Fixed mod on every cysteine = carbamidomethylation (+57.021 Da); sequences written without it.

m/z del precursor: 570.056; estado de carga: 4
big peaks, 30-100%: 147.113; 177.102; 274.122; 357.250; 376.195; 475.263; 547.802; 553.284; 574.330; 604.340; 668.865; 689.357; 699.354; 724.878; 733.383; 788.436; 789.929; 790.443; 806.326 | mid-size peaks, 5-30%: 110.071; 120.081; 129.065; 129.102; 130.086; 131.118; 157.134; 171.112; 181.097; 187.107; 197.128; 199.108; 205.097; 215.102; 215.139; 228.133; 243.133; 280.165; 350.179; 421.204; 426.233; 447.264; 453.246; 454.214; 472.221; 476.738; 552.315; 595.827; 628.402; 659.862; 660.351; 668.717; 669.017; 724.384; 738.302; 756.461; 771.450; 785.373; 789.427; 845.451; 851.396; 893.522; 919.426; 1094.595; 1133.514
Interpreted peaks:
  147.113 y1
  357.250 y3
  628.402 y6
  756.461 y7
  893.522 y8
  447.264 y8²⁺
  1094.595 y10
  547.802 y10²⁺
  604.340 y11²⁺
  668.865 y12²⁺
  733.383 y13²⁺
  789.929 y14²⁺
  274.122 b2
  472.221 b4
  699.354 b6
  129.102 y1-H2O
  130.086 y1-NH3
  595.827 y11-NH3²⁺
  659.862 y12-H2O²⁺
  660.351 y12-NH3²⁺
  724.384 y13-H2O²⁺
  724.878 y13-NH3²⁺
  845.451 y15-NH3²⁺
  454.214 b4-H2O
  553.284 b5-H2O
  171.112 internal GL
  181.097 internal PT-H2O
  197.128 internal LT-H2O
  199.108 internal PT
  215.139 internal LT
  228.133 internal VQ
  243.133 internal LE
  426.233 internal PTVQ
  110.071 imm(H)
Peptide call: LCPTVQLEEISNHQGLTPLK (prob. 90%)
Molecular formula: C99H165N27O32S | Measured neutral mass: 2276.195 Da | Order not shown by the fragments: L1-C2, P3-T4, V5-Q6, S11-N12, G15-T17, P18-L19
Probably mixed in: GFGTDEQAIVDVVSNR [z=3] - b2 205.097, y3 376.195, y4 475.263, y5 574.330, y6 689.357, b8 806.326, b11 1133.514

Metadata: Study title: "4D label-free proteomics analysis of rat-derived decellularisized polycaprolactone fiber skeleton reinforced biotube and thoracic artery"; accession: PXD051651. In terms of species, the sample is from Rattus norvegicus. Conditions of this sample: material: decellularized polycaprolactone fiber reinforced biotube. Digestion was done with trypsin. Fragmentation by HCD; spectra measured on Orbitrap Fusion.